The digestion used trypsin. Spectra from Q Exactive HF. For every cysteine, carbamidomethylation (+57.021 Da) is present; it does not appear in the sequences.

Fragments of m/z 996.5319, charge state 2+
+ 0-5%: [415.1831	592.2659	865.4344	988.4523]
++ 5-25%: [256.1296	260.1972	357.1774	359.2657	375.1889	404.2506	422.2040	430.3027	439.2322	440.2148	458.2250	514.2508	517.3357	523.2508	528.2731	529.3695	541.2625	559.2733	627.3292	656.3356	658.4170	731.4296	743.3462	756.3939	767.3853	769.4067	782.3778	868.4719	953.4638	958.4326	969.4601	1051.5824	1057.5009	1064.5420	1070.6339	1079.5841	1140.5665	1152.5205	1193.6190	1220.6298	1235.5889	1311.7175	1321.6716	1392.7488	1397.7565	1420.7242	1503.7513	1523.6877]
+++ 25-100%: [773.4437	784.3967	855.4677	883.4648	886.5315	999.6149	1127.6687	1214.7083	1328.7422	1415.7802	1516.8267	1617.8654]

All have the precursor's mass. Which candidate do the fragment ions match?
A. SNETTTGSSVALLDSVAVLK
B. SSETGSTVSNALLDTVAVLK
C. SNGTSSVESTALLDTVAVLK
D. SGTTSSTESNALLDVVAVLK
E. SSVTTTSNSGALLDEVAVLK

E, that is, SSVTTTSNSGALLDEVAVLK. b and y ions matched to peaks: 5 for A, 4 for B, 5 for C, 4 for D and 16 for E.

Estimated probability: 99%
Peak labels:
  256.13 b3-H2O+
  260.20 y2+
  357.18 b4-H2O+
  359.27 y3+
  375.19 b4+
  415.18 int(DEVA)
  430.30 y4+
  458.23 b5-H2O+
  529.37 y5+
  559.27 b6-H2O+
  658.42 y6+
  773.44 y7+
  886.53 y8+
  999.61 y9+
  1070.63 y10+
  1127.67 y11+
  1214.71 y12+
  1311.72 y13-NH3+
  1328.74 y13+
  1397.76 y14-H2O+
  1415.78 y14+
  1516.83 y15+
  1617.87 y16+